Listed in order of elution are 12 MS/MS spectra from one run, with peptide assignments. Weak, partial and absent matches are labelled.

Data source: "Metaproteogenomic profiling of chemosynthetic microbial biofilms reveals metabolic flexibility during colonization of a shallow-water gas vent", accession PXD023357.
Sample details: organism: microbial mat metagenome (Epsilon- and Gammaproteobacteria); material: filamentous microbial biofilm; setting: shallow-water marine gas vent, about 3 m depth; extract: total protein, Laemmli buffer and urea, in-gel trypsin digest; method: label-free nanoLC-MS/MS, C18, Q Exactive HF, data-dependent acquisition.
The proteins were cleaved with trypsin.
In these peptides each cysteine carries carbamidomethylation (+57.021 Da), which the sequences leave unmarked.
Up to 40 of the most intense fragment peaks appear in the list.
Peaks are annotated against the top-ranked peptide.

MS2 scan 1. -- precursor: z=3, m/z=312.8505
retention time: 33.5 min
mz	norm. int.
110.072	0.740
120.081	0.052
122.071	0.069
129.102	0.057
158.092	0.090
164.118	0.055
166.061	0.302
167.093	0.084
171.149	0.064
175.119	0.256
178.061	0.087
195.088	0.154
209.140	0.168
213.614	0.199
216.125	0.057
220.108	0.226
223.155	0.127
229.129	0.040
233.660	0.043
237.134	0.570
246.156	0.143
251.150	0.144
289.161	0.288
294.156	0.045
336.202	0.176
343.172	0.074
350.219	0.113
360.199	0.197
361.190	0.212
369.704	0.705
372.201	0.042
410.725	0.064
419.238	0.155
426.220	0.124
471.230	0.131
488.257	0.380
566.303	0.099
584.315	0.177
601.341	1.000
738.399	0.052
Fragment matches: 175.119: y1; 246.156: y2; 360.199: y3; 488.257: y4; 601.341: y5; 738.399: y6; 369.704: y6(2+); 419.238: y7(2+); 336.202: b3; 158.092: y1-NH3; 229.129: y2-NH3; 343.172: y3-NH3; 471.230: y4-NH3; 584.315: y5-NH3; 361.190: y6-NH3(2+); 410.725: y7-NH3(2+); 171.149: a2; 209.140: internal VH-CO; 223.155: internal HL-CO; 237.134: internal VH; 251.150: internal HL; 350.219: internal VHL; 110.072: imm H
First choice: VVHLQNAR (0.99)

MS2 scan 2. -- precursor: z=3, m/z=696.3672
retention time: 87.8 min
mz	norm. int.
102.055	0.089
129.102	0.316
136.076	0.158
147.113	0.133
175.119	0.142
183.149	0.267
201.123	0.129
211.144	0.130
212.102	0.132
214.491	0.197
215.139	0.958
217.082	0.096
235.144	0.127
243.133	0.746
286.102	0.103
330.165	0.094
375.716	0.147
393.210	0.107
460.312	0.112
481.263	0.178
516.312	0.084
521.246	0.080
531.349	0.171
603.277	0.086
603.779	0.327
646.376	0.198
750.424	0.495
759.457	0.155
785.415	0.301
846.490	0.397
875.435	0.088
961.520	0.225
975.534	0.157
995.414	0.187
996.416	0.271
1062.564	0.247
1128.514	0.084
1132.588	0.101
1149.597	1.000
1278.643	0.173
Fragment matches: no assignments
First choice: no peptide assigned

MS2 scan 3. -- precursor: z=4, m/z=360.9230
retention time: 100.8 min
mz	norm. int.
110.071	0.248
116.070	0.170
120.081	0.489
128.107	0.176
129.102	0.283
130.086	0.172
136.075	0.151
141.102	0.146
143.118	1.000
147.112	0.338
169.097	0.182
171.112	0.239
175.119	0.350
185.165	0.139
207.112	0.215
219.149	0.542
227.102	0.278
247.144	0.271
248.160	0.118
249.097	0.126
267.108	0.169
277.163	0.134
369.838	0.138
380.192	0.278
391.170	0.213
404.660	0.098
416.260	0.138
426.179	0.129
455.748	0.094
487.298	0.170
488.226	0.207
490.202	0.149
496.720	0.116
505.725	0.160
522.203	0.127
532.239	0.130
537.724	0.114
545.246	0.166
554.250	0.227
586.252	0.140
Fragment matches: 147.112: y1; 248.160: y2; 537.724: y10(2+); 586.252: y11(2+); 171.112: b2; 129.102: y1-H2O; 130.086: y1-NH3; 116.070: y2-NH3(2+); 505.725: y10-CH4SO(2+); 554.250: y11-CH4SO(2+); 143.118: a2
First choice: GLVPAIEAADAM(ox)TK, carrying a calcium ion in place of two protons (+37.947 Da) at an undetermined site (0.40)

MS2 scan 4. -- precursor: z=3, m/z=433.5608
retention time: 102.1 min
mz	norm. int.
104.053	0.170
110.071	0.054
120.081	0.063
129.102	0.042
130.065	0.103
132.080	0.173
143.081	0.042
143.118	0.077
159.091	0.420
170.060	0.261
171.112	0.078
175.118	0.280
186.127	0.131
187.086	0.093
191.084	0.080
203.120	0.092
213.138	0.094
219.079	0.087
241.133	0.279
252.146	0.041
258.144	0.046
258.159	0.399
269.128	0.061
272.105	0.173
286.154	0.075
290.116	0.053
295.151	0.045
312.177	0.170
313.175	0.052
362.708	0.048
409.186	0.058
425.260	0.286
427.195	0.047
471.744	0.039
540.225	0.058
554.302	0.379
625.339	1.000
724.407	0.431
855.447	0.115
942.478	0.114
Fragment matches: no assignments
First choice: unknown

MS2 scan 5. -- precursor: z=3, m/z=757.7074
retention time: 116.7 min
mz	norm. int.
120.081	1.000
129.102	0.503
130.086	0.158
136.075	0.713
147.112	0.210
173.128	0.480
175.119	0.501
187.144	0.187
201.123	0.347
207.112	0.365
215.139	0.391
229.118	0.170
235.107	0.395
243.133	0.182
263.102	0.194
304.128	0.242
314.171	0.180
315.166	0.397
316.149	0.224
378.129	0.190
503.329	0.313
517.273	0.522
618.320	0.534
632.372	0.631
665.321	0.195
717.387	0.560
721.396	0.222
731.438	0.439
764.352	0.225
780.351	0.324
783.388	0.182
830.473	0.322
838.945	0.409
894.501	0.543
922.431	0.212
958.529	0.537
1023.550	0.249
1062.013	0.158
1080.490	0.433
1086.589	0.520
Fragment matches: 175.119: y1; 503.329: y4; 632.372: y5; 731.438: y6; 894.501: y7; 1023.550: y8; 838.945: y14(2+); 263.102: b2; 378.129: b3; 235.107: a2; 316.149: internal VES; 120.081: imm F; 136.075: imm Y
First choice: FDDTNPAKEEVEYVESIKR selected as M+2 (0.98)

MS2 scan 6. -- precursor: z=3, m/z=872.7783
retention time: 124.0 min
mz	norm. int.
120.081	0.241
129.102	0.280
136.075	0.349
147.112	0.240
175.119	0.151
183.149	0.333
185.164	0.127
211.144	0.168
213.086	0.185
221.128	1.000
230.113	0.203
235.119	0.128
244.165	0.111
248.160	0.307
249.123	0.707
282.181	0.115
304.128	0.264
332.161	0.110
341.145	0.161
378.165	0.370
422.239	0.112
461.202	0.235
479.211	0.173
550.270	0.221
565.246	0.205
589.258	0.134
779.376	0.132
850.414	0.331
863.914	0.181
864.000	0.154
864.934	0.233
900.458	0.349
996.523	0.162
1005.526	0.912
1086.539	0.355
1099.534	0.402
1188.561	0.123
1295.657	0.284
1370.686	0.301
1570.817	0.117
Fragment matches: no assignments
First choice: unknown

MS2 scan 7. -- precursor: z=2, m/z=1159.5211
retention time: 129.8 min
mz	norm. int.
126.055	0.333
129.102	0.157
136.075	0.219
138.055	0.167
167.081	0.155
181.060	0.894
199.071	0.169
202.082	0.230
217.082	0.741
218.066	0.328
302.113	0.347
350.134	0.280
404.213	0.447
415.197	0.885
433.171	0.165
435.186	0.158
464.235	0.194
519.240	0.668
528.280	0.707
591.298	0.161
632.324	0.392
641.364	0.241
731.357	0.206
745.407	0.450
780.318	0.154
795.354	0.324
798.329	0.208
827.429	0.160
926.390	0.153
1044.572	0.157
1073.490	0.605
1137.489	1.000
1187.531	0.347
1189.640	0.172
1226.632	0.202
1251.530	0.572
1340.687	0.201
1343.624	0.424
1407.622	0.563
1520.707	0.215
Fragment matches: 591.298: y5; 795.354: y7; 926.390: y8; 1137.489: y10; 1251.530: y11; 1407.622: y13; 1520.707: y14; 350.134: b3; 798.329: b7; 129.102: y1-H2O; 731.357: y7-CH4SO; 1073.490: y10-CH4SO; 1187.531: y11-CH4SO; 1343.624: y13-CH4SO; 433.171: b4-H2O; 780.318: b7-H2O; 435.186: internal ADTF; 136.075: imm Y
First choice: YADTFT(fo)ALGVNPNMGM(ox)SDLEK (0.35)

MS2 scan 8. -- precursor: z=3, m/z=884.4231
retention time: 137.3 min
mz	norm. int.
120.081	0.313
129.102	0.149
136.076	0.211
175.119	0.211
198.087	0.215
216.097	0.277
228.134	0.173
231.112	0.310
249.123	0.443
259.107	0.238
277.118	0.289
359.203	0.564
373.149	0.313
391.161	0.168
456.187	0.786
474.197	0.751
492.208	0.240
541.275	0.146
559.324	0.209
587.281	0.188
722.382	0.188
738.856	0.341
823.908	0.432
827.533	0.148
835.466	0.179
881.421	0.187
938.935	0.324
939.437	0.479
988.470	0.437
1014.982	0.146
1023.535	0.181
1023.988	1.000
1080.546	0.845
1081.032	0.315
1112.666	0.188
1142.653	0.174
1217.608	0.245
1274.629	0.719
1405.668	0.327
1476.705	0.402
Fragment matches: 1274.629: y11; 1405.668: y12; 1476.705: y13; 738.856: y13(2+); 129.102: y1-H2O; 1014.982: y18-NH3(2+)
First choice: TLTDSSDILN(deam)IAMHVSETTMNLDK selected as M+1 (0.55)

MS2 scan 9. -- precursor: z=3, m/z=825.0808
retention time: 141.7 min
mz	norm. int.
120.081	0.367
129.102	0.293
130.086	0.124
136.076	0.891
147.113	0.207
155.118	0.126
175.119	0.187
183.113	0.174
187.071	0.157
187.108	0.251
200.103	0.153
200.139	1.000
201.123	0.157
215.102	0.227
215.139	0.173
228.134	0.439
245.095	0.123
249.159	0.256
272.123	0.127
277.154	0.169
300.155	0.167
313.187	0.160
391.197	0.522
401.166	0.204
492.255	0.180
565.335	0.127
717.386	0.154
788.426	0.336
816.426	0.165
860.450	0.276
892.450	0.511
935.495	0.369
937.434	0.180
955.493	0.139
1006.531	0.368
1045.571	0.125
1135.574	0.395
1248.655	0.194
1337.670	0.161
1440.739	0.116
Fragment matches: 147.113: y1; 565.335: y5; 955.493: y8; 1440.739: y12; 892.450: y15(2+); 228.134: b2; 391.197: b3; 129.102: y1-H2O; 130.086: y1-NH3; 201.123: y2-NH3; 860.450: y15-CH4SO(2+); 200.139: a2; 187.071: internal AN(deam); 245.095: internal PM(ox); 249.159: internal LY-CO; 277.154: internal LY; 300.155: internal LAN(deam); 120.081: imm F; 136.076: imm Y
First choice: NLYLAN(deam)PM(ox)VEDLKFQDFSLAK (0.80)

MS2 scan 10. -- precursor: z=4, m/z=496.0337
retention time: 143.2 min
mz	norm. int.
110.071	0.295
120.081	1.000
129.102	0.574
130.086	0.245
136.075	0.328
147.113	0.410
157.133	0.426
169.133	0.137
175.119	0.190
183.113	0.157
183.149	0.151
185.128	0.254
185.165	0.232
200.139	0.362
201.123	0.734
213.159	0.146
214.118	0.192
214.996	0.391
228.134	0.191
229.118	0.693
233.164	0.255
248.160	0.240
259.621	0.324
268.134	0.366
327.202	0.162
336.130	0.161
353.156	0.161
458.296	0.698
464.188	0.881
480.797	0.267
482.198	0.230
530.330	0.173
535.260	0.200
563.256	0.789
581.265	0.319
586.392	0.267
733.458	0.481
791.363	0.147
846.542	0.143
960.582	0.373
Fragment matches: no assignments
First choice: none found

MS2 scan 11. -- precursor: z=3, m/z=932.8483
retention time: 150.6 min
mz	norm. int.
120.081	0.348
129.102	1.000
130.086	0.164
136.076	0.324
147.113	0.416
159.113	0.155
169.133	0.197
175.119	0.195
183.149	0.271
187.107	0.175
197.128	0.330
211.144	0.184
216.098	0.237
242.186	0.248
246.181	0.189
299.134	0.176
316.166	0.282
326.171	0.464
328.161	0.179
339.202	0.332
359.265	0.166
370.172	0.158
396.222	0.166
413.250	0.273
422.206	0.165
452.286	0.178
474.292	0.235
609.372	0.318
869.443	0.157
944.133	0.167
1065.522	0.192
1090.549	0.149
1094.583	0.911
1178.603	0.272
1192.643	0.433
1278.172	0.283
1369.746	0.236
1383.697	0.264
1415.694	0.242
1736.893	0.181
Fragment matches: 147.113: y1; 246.181: y2; 359.265: y3; 474.292: y4; 1736.893: y16; 1094.583: y20(2+); 1192.643: y22(2+); 1278.172: y24(2+); 242.186: b2; 413.250: b4; 609.372: b6; 129.102: y1-H2O; 130.086: y1-NH3; 396.222: b4-NH3; 339.202: internal PIQ; 452.286: internal PIQL; 120.081: imm F
First choice: LKGNPVPIQLPIGAEENFQGVVDLVK with a sodium ion in place of a proton (+21.982 Da); the site is not settled (0.40)

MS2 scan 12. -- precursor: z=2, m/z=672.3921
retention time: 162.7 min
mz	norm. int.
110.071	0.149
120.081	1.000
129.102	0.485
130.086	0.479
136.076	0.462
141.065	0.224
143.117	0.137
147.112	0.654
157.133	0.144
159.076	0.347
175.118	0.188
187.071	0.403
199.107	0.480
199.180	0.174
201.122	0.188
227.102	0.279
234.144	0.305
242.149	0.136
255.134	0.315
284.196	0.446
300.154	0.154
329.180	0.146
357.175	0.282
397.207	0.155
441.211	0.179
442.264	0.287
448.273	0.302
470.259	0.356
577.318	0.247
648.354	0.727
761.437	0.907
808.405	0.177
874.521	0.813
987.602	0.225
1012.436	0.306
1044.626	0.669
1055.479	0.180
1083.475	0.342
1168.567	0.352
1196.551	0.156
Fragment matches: 147.112: y1; 234.144: y2; 448.273: y4; 577.318: y5; 648.354: y6; 761.437: y7; 874.521: y8; 987.602: y9; 1044.626: y10; 187.071: b2; 300.154: b3; 357.175: b4; 470.259: b5; 129.102: y1-H2O; 130.086: y1-NH3; 159.076: a2; 329.180: a4; 442.264: a5; 201.122: internal IS; 242.149: internal ALG; 284.196: internal LGL
First choice: N(deam)ALGLLIAETISK (0.98)